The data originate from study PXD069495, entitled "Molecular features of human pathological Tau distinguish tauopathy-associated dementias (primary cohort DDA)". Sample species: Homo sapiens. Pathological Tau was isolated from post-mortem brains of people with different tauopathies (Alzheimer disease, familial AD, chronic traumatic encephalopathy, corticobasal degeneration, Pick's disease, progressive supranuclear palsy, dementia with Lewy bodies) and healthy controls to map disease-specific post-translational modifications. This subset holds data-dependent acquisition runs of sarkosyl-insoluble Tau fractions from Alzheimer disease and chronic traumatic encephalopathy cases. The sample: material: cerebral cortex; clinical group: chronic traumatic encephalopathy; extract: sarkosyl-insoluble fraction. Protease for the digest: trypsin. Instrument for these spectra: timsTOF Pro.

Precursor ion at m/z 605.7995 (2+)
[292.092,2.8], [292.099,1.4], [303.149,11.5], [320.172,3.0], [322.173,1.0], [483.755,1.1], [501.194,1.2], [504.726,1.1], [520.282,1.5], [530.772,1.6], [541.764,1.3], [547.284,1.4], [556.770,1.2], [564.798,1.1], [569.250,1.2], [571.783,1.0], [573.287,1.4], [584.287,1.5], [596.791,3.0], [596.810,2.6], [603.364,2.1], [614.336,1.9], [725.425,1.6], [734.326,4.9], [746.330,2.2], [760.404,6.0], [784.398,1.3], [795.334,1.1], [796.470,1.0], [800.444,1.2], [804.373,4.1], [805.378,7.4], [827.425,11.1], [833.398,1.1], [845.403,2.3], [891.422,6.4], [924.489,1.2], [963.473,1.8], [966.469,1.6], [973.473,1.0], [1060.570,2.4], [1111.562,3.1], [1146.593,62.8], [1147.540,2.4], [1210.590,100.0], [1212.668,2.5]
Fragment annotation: 303.149: b2-17 | 320.172: b2 | 596.791: precursor-18(2+) | 614.336: b5-17 | 760.404: b6 | 827.425: y7-64 | 891.422: y7 | 1210.590: precursor
Hits:
1) YRPTIEM(ox)ER - probable
Theoretical neutral mass: 1209.5812 Da | Mass error: +2.7 ppm | Share of listed intensity explained: 52% | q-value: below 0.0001 | Protein's organism: Homo sapiens | Residues the ladder does not order: Y1-R2, P3-E6, M7-R9